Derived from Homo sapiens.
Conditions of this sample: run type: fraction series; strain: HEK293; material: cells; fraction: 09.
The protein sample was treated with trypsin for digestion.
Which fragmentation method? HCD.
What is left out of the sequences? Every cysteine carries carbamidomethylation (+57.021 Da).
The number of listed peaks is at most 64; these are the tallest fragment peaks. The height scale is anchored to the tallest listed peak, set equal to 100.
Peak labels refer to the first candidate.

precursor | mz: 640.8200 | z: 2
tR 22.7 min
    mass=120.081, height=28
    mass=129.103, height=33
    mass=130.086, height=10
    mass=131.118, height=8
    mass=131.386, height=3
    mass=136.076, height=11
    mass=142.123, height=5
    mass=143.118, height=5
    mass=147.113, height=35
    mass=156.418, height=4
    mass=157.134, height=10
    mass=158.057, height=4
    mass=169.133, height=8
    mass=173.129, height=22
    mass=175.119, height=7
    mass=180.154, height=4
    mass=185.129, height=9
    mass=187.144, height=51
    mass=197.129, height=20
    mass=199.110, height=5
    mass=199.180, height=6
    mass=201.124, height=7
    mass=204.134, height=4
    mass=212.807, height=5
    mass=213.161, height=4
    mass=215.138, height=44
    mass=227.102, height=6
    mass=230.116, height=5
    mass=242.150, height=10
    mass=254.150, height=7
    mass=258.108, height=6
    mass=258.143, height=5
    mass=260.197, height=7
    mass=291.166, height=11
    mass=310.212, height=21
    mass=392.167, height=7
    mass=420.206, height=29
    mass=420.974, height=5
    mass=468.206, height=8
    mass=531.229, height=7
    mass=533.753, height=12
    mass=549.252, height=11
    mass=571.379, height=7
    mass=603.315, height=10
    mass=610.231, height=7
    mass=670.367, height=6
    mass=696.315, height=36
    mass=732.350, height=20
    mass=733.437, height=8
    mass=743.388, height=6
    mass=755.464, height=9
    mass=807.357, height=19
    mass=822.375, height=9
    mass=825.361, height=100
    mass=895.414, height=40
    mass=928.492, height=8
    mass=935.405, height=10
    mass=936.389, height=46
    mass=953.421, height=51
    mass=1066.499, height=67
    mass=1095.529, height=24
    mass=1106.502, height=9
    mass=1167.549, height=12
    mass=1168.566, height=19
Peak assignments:
y7: 825.36
y9: 1066.50
y8: 953.42
a2: 187.14
y8-NH3: 936.39
b2: 215.14
y6: 696.32
y1: 147.11
y1-H2O: 129.10
y4: 420.21
Imm-F: 120.08
b3-H2O: 310.21
b2-H2O: 197.13
y7-H2O: 807.36
y10: 1167.55
y9++: 533.75
y5: 549.25
y3: 291.17
y1-NH3: 130.09
y8-H2O: 935.41
int LQ: 242.15
y8-H2O++: 468.21
int QE: 258.11
Proposed peptides:
#1 LTLQEFQ(+0.98)EGSK - firm, 99%
Monoisotopic mass: 1279.6296 Da
Share of listed intensity explained: 65%
Cleavages seen: 9 of 10
Protein: Neuronal calcium sensor 1 (NCS1, P62166)
Position in protein: 164-174
Protein's organism: Homo sapiens
Neutral mass: 1279.625 Da
Residues the ladder does not order: G9-S10